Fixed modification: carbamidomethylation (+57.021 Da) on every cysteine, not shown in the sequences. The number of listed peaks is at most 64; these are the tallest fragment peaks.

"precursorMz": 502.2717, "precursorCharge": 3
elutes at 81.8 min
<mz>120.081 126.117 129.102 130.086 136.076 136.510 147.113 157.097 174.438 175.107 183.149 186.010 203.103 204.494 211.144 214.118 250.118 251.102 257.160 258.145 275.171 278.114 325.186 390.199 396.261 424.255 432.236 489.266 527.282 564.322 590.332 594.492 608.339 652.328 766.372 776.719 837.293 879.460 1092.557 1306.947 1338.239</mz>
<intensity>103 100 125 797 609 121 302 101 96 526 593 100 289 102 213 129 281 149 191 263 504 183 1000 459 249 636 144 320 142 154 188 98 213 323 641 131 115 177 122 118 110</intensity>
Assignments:
- y1-H2O, 129.102
- y1-NH3, 130.086
- imm. Y, 136.076
- y1, 147.113
- a2, 175.107
- PI-CO internal, 183.149
- b2, 203.103
- PI internal, 211.144
- NV internal, 214.118
- NY-CO internal, 250.118
- y2-H2O, 257.160
- y2-NH3, 258.145
- y2, 275.171
- NY internal, 278.114
- PIN internal, 325.186
- y3, 390.199
- PINV internal, 424.255
- y4, 489.266
- b5, 527.282
- b6-H2O, 608.339
- y5, 652.328
- y6, 766.372
- y7, 879.460
- y9, 1092.557
Ranking:
* TTPINVINYVDQK [confident]
Mods: none
Elemental formula: C67H109N17O22
Precursor mass error: -0.0 ppm
Intensity explained: 81%
Backbone bonds with an ion: 10 of 12
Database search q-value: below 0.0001
Observed mass: 1503.793 Da
Residues the ladder does not order: P3-I4

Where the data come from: Digested with trypsin. Acquired on Orbitrap Exploris 480 with HCD.